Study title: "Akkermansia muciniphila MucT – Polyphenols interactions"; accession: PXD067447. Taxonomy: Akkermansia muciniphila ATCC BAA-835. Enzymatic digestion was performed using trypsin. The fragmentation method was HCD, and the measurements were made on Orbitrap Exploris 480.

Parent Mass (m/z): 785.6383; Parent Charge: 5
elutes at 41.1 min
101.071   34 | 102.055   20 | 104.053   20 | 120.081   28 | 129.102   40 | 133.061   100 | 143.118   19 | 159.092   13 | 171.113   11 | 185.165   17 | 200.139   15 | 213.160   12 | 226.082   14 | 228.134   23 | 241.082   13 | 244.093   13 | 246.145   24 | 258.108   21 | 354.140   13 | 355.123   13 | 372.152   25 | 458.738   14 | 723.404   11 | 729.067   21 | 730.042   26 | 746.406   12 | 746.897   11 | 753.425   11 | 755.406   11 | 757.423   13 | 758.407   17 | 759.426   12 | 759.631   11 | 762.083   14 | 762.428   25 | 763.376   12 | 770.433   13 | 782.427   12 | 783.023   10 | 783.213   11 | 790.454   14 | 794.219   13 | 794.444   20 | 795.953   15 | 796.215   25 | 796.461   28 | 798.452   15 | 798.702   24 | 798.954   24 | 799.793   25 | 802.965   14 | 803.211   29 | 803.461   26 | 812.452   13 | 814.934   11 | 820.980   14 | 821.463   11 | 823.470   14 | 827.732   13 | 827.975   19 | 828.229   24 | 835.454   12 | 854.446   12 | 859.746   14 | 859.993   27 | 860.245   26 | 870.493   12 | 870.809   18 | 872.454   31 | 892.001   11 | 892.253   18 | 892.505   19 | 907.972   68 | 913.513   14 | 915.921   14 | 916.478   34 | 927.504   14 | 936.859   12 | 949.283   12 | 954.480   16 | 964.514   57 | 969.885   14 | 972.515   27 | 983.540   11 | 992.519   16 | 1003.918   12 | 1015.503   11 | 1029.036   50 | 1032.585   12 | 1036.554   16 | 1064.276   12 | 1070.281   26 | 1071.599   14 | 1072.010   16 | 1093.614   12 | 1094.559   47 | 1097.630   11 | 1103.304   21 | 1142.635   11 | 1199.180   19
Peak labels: 133.061 y1; 246.145 y2; 916.478 y8; 870.493 y16++; 759.426 y33^5; 746.406 b12++; 972.515 b16++; 1036.554 b17++; 729.067 b18+++; 1142.635 b19++; 762.083 b19+++; 1199.180 b20++; 799.793 b20+++; 936.859 b24+++; 969.885 b25+++; 1032.585 b27+++; 1070.281 b28+++; 1103.304 b29+++; 228.134 y2-H2O; 755.406 y14-H2O++; 354.140 int. QEN-H2O; 372.152 int. QEN; 101.071 imm Q; 102.055 imm E; 104.053 imm M; 120.081 imm F; 759.631 y33^5 isotope
Call: MTDFKLFQNRPLPQNIKLVLPDKAVTSLVQENIN - probable
Elemental formula: C177H291N47O51S
Calculated monoisotopic mass: 3923.1343 Da
Intensity explained: 31%
Bonds covered: 15 of 33
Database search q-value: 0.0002
Protein match: DUF3472 domain-containing protein (Amuc_1603, B2ULN6)
Residues: 261-294
Measured neutral mass: 3923.155 Da